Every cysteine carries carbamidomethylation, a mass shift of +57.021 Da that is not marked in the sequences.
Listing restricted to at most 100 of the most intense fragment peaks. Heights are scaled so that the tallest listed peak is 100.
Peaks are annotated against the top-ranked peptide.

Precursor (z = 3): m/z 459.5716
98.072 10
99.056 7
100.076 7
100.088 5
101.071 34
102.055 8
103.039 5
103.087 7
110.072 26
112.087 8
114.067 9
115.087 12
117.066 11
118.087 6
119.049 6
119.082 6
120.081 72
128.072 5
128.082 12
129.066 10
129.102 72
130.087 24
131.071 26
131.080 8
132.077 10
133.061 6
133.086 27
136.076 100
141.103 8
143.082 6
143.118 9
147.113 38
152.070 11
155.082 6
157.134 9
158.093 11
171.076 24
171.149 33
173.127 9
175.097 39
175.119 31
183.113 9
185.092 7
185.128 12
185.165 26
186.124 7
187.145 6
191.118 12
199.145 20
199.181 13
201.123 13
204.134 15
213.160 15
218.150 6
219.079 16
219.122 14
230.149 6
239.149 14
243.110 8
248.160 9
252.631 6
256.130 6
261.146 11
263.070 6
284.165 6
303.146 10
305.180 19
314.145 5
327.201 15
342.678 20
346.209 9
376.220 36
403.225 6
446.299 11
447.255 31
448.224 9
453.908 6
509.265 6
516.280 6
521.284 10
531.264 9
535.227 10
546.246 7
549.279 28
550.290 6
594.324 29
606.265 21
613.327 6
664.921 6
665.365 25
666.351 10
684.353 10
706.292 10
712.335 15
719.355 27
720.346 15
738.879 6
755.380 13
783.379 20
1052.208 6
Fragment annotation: immonium Q at 101.071; immonium R-NH3 at 112.087; immonium F at 120.081; y1-H2O at 129.102; y1-NH3 at 130.087; immonium Y at 136.076; y1 at 147.113; y2-H2O at 230.149; y2 at 248.160; b2-NH3 at 303.146; y3 at 305.180; y4 at 376.220; y5 at 447.255; b3 at 448.224; a4 at 521.284; b4-H2O at 531.264; b4 at 549.279; y6 at 594.324; y7 at 665.365; b5 at 712.335; a6 at 755.380; b6 at 783.379
Putative IDs:
1. YRQTYAFAAGTK [very strong]
Mods: none
Formula: C63H93N17O18
Monoisotopic mass: 1375.6884 Da
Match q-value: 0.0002
Protein: Butyryl-CoA:acetate CoA-transferase (ANACAC_01149, B0MC58)
Protein positions: 270-281

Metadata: The study's record names Anaerostipes caccae and Pseudoramibacter alactolyticus. Conditions of this sample: material: cells; time: mid-exponential phase. Proteolysis was carried out with trypsin. Data were collected with HCD fragmentation on Q Exactive.